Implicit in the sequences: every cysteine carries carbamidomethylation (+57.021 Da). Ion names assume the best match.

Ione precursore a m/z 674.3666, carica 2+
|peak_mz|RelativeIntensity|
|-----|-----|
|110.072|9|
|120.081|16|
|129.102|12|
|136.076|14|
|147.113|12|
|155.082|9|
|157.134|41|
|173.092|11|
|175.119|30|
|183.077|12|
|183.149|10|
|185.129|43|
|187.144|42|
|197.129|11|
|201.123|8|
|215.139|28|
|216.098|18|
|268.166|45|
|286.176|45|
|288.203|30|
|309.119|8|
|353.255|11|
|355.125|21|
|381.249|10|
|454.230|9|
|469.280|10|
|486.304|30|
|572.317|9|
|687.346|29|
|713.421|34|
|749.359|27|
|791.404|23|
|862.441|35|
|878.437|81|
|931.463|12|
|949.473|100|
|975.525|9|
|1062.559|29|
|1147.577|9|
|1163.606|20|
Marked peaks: a2 157.134; y1 175.119; b2 185.129; int. LT-CO 187.144; int. LT-H2O 197.129; int. LT 215.139; b3-H2O 268.166; b3 286.176; b4-H2O 381.249; y4-NH3 469.280; y4 486.304; y5-NH3 687.346; y6 791.404; y7 878.437; y8-H2O 931.463; y8 949.473; y9 1062.559; y10 1163.606
Possible sequences:
#1 ALTLASSW[Dioxidation]PLTR | probable, 90%
PTMs: dioxidation on W8; Formula: C60H98N16O19; Calculated monoisotopic mass: 1346.7194 Da; Intensity explained: 65%; Bonds covered: 7 of 11; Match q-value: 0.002; Measured neutral mass: 1346.719 Da

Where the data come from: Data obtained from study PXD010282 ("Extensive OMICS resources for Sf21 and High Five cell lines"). Organisms in this study: Spodoptera frugiperda and Trichoplusia ni. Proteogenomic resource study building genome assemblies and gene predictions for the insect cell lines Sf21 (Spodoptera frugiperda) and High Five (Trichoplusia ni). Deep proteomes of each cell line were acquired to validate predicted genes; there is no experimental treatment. Conditions of this sample: strain: Sf21; material: cells; extract: tryptic peptides, high pH reversed-phase prefractionated; method: MaxQuant Andromeda peak list, HCD FTMS. Digested with trypsin. The software merged each recognised isotope cluster into one peak at charge 1.